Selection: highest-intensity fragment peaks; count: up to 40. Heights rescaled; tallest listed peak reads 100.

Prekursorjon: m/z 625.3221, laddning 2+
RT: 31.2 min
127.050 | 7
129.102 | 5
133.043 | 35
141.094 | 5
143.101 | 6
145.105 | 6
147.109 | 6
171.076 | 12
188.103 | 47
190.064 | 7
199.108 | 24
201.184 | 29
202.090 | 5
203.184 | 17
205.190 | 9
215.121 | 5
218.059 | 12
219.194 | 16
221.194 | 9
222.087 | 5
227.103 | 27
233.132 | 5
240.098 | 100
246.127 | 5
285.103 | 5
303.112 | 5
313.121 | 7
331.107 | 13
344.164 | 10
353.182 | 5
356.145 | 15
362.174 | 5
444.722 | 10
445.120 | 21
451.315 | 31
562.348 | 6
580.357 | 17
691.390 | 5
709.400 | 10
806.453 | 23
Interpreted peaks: 133.043: imm C(cam); 171.076: b2; 303.112: a3; 331.107: b3; 356.145: internal PEE; 451.315: y1; 562.348: y2-H2O; 580.357: y2; 691.390: y3-H2O; 709.400: y3; 806.453: y4
Top candidate: (+42.01)-AGC(+57.02)IPEEK(+304.21) [99%]
Calculated mass: 1248.6327 Da; Mass error: -2.4 ppm; Share of listed intensity explained: 29%; Backbone bonds with an ion: 6 of 7; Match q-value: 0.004

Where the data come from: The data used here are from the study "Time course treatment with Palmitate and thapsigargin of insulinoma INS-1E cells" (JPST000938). Sample species: Rattus rattus. Experimental condition: material: INS-1E insulinoma cells; strain: INS-1E. Digest: trypsin. Acquisition: HCD on LTQ Orbitrap Velos.